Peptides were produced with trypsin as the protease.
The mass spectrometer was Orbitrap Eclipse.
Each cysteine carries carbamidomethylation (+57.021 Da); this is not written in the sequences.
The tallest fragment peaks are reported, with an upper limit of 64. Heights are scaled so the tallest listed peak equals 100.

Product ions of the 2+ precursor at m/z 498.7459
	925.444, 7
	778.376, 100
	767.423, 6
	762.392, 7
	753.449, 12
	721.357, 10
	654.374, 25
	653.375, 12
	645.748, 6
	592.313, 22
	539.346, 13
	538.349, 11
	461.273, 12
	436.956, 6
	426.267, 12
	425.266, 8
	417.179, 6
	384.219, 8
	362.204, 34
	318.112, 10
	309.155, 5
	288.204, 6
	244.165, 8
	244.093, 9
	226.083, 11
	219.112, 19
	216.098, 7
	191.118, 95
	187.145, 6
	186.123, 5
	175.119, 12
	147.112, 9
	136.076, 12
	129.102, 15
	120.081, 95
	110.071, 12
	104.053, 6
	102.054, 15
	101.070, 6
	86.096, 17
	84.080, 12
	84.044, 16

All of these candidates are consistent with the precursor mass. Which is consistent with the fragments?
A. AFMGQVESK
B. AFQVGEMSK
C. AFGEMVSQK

C
The number of matched b and y ions is 4 for A, 4 for B and 8 for C.

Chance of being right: 99%
Matched peaks: 84.044 [imm. E-H2O]; 84.080 [imm. K-NH3]; 101.070 [imm. Q]; 102.054 [imm. E]; 104.053 [imm. M]; 120.081 [imm. F]; 129.102 [y1-H2O]; 147.112 [y1]; 191.118 [a2]; 216.098 [internal SQ]; 219.112 [b2]; 318.112 [internal GEM]; 362.204 [y3]; 417.179 [internal GEMV]; 461.273 [y4]; 592.313 [y5]; 721.357 [y6]; 778.376 [y7]; 925.444 [y8]